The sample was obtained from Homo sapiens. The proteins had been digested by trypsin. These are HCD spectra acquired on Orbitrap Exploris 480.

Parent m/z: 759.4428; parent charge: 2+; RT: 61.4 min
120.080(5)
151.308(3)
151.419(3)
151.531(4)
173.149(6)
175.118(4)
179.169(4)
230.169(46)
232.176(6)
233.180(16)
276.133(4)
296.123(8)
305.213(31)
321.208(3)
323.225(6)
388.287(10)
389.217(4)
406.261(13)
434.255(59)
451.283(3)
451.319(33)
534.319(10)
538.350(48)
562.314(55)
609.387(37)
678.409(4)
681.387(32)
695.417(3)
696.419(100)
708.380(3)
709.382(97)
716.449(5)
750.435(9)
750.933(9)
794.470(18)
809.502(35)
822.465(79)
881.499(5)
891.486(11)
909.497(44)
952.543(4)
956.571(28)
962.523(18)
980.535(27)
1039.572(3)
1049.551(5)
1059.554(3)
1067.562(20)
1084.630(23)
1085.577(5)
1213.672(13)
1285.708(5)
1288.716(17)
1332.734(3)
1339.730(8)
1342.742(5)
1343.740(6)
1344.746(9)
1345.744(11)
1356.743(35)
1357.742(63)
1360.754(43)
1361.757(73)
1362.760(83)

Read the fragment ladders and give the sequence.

The precursor has m/z 759.4428 and charge 2+, which gives a neutral mass of 1516.871 Da.

Reading the y ions from the C-terminus, with water plus a proton (19.018) as the start:
y1 451.319: +432.301 = K(+304.21)
y2 538.350: +87.031 = S
y3 609.387: +71.037 = A
y4 696.419: +87.032 = S
y5 809.502: +113.083 = L/I
y6 956.571: +147.069 = F
y7 1084.630: +128.059 = Q
Between the last y ion and the whole peptide (MH+): 433.25 = E with the terminal +304.21

b ladder from the N-terminus, baseline proton = 1.007:
b1 434.255: +433.248 = E with the terminal +304.21
b2 562.314: +128.059 = Q
b3 709.382: +147.068 = F
b4 822.465: +113.083 = L/I
b5 909.497: +87.032 = S
b6 980.535: +71.038 = A
b7 1067.562: +87.027 = S
From the last b ion up to MH+ less water: 432.31 = K(+304.21)

The matching sequence is [+304.2071]-EQFISASK[+304.2071], which has a calculated mass of 1516.875 Da. The ladders do not distinguish L from I.

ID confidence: 0.99
Ions assigned:
* 451.319 = y1
* 538.350 = y2
* 609.387 = y3
* 696.419 = y4
* 809.502 = y5
* 956.571 = y6
* 1084.630 = y7
* 434.255 = b1
* 562.314 = b2
* 709.382 = b3
* 822.465 = b4
* 909.497 = b5
* 980.535 = b6
* 1067.562 = b7
* 678.409 = y4-H2O
* 891.486 = b5-H2O
* 962.523 = b6-H2O
* 1049.551 = b7-H2O
* 406.261 = a1
* 534.319 = a2
* 681.387 = a3
* 794.470 = a4
* 881.499 = a5
* 952.543 = a6
* 1039.572 = a7
* 750.435 = p-H2O 2+
* 750.933 = p-NH3 2+
* 276.133 = internal QF
* 389.217 = internal QFI
* 120.080 = immonium F
* 305.213 = cleaved tag